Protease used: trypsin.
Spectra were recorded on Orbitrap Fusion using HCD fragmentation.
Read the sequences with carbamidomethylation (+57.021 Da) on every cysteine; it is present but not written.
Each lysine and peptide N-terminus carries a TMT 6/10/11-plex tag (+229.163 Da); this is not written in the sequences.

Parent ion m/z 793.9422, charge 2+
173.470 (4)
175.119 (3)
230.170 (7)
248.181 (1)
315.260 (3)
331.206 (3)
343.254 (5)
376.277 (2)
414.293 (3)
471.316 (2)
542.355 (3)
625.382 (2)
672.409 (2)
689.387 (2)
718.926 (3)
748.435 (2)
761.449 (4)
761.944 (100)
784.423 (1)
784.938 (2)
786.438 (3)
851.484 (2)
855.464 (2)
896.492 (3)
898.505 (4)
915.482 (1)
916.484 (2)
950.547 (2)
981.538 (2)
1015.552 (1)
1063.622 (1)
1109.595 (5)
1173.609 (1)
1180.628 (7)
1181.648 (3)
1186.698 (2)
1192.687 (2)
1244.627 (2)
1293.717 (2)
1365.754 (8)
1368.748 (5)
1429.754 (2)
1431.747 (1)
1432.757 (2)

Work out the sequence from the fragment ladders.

For the precursor at m/z 793.9422 in charge state 2+, the neutral mass is 1585.870 Da.

y-ion series, C-terminus onward, starting at 19.018 (water plus a proton):
y1 175.119: +156.101 = R
y(n) 331.206: +156.087 = a gap that may be R, or G + V (this step gives no order)
y(n) 672.409: +341.203 = a gap, not read here
y(n) 898.505: +226.096 = a gap that may be E + P (this step gives no order)
y(n) 1173.609: +275.104 = a gap that may be M(+15.99) + Q (this step gives no order)
y(n) 1244.627: +71.018 = A
From the last y ion to the whole peptide (MH+): 342.25 = L/I with the terminal +229.16

The b series goes from the N-terminus, and its starting value is a proton (1.007):
b1 343.254: +342.247 = L/I with the terminal +229.16
b2 414.293: +71.039 = A
b3 471.316: +57.023 = G
b4 542.355: +71.039 = A
b5 689.387: +147.032 = M(+15.99)
b6 786.438: +97.051 = P
b7 915.482: +129.044 = E

That gives LAGAM(ox)PE<341.203><156.087>R; these steps do not settle the rest. L is written for L/I.

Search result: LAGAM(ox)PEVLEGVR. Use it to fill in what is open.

The gap of 341.203 is VLE, calculated 341.195.
The gap of 156.087 is GV, calculated 156.090.
Peptide mass: 1585.870 Da (calculated).

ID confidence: very strong, 99%
Peak identities:
| m/z | ion |
|---|---|
| 175.119 | y1 |
| 230.170 | tag ion |
| 315.260 | a1 |
| 331.206 | y3 |
| 343.254 | b1 |
| 414.293 | b2 |
| 471.316 | b3 |
| 542.355 | b4 |
| 672.409 | y6 |
| 689.387 | b5 |
| 761.944 | precursor-CH4SO++ |
| 784.423 | y7-NH3 |
| 784.938 | precursor-H2O++ |
| 786.438 | b6 |
| 851.484 | b7-CH4SO |
| 898.505 | y8 |
| 915.482 | b7 |
| 950.547 | b8-CH4SO |
| 981.538 | y9-CH4SO |
| 1109.595 | y11-CH4SO |
| 1173.609 | y11 |
| 1180.628 | y12-CH4SO |
| 1192.687 | b10-CH4SO |
| 1244.627 | y12 |